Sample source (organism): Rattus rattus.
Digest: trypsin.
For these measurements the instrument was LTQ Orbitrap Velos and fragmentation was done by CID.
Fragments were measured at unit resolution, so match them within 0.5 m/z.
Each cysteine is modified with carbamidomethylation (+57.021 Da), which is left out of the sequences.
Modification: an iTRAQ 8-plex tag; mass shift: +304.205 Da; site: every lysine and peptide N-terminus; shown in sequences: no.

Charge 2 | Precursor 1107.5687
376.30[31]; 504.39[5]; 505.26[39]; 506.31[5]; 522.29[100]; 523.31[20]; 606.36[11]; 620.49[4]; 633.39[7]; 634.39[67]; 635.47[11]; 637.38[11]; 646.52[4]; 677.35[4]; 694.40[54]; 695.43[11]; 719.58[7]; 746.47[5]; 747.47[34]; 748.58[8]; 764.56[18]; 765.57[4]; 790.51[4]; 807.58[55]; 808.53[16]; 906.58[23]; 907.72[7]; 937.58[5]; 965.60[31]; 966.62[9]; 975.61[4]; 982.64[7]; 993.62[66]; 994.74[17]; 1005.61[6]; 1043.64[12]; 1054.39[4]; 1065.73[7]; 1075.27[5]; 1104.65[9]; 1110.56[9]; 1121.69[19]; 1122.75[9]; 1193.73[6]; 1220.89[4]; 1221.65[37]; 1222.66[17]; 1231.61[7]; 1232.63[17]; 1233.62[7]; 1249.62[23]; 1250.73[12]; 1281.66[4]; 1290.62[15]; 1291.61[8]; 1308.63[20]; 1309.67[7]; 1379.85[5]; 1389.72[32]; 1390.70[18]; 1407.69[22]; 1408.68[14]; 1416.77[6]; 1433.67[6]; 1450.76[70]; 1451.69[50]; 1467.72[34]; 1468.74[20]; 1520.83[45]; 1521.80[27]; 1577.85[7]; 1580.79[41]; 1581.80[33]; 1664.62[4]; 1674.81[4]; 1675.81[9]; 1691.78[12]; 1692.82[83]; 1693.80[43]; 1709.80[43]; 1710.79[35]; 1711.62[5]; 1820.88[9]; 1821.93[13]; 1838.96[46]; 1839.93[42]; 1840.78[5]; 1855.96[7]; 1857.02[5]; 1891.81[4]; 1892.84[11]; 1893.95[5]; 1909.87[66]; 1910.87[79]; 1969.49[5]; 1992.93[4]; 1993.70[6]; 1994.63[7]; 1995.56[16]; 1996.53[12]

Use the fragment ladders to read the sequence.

The precursor m/z of 1107.5687 at charge 2+ translates to a neutral mass of 2213.123 Da.

y ions: C-terminus first, starting mass water plus a proton (19.018):
y 522.29: +503.27 = possibly A + K(+304.21) (order not shown)
y 637.38: +115.09 = D
y 694.40: +57.02 = G
y 807.58: +113.18 = L/I
y 906.58: +99.00 = V
y 993.62: +87.04 = S
y 1121.69: +128.07 = Q
y 1249.62: +127.93 = Q
y 1467.72: +218.10 = possibly A + F, or A + M(+15.99), or M + S (order not shown)
y 1580.79: +113.07 = L/I
y 1709.80: +129.01 = E
y 1838.96: +129.16 = E
What is left from the last y ion to MH+: 375.17 = A with the terminal +304.21

The b-ion series, read from the N-terminus, with a start of 1.007 (one proton):
b1 376.30: +375.29 = A with the terminal +304.21
b2 505.26: +128.96 = E
b3 634.39: +129.13 = E
b4 747.47: +113.08 = L/I
b 965.60: +218.13 = possibly A + F, or A + M(+15.99), or M + S (order not shown)
b 1221.65: +256.05 = possibly Q + Q
b 1308.63: +86.98 = S
b 1407.69: +99.06 = V
b 1520.83: +113.14 = L/I
b 1577.85: +57.02 = G
b 1692.82: +114.97 = D
b 1855.96: +163.14 = Y
What is left from the last b ion to MH+ less water: 340.16 = a gap (residues unknown)

Together the steps give AEEL(218.13 Da)QQSVLGDY(340.16 Da), with each open stretch written as its mass. Mass does not tell L from I, so L stands for either.

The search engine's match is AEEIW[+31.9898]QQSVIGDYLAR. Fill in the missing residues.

W[+31.9898] weighs 218.069, for the gap of 218.13.
LAR weighs 340.222, for the gap of 340.16.
The peptide's calculated mass is 2213.127 Da.

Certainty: high, 90%
Annotated peaks:
y4	522.29
y5	637.38
y6	694.40
y7	807.58
y8	906.58
y9	993.62
y10	1121.69
y11	1249.62
y12	1467.72
y13	1580.79
y14	1709.80
y15	1838.96
b1	376.30
b2	505.26
b3	634.39
b4	747.47
b5	965.60
b7	1221.65
b8	1308.63
b9	1407.69
b10	1520.83
b11	1577.85
b12	1692.82
b13	1855.96
y4-H2O	504.39
y5-NH3	620.49
y6-NH3	677.35
y7-NH3	790.51
y9-H2O	975.61
y10-NH3	1104.65
y11-H2O	1231.61
y11-NH3	1232.63
y12-NH3	1450.76
y15-H2O	1820.88
y15-NH3	1821.93
b8-H2O	1290.62
b9-H2O	1389.72
b12-H2O	1674.81
b12-NH3	1675.81
a3	606.36
a4	719.58
a5	937.58
a6	1065.73
a7	1193.73
a9	1379.85
b2 13C	506.31
y4 13C	523.31
b3 13C	635.47
y6 13C	695.43
b4 13C	748.58
y7 13C	808.53
y8 13C	907.72
b5 13C	966.62
y9 13C	994.74
y10 13C	1122.75
b7 13C	1222.66
y11-NH3 13C	1233.62
y11 13C	1250.73
b8 13C	1309.67
b9 13C	1408.68
y12-NH3 13C	1451.69
y12 13C	1468.74
b10 13C	1521.80
y13 13C	1581.80
b12 13C	1693.80
y14 13C	1710.79
y15 13C	1839.93
b13 13C	1857.02